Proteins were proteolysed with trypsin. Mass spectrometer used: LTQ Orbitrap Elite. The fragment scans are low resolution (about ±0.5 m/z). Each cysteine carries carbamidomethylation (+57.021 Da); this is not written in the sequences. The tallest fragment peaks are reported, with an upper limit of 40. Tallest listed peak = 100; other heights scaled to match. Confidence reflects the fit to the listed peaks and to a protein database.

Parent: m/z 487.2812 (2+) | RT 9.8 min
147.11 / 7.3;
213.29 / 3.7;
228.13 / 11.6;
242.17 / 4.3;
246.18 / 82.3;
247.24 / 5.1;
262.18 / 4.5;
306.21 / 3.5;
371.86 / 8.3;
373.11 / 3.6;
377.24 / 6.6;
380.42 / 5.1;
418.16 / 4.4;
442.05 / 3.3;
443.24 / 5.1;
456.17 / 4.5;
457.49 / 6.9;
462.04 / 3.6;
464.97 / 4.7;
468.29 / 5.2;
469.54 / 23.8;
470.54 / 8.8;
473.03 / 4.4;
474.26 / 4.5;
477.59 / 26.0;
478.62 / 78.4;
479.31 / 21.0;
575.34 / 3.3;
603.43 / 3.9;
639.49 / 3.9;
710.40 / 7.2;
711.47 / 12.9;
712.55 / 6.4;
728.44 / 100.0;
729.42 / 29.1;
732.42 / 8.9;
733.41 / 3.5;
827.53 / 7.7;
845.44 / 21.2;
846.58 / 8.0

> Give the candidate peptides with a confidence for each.
KLEELDVK, 99%

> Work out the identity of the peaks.
147.11 = y(1); 228.13 = y(2)-H2O; 242.17 = b(2); 246.18 = y(2); 474.26 = y(4); 478.62 = precursor-H2O(2+); 603.43 = y(5); 710.40 = b(6)-H2O; 711.47 = b(6)-NH3; 712.55 = b(6)-NH3 13C; 728.44 = b(6); 729.42 = b(6) 13C; 732.42 = y(6); 733.41 = y(6) 13C; 845.44 = y(7); 846.58 = y(7) 13C

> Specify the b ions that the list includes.
b2 and b6.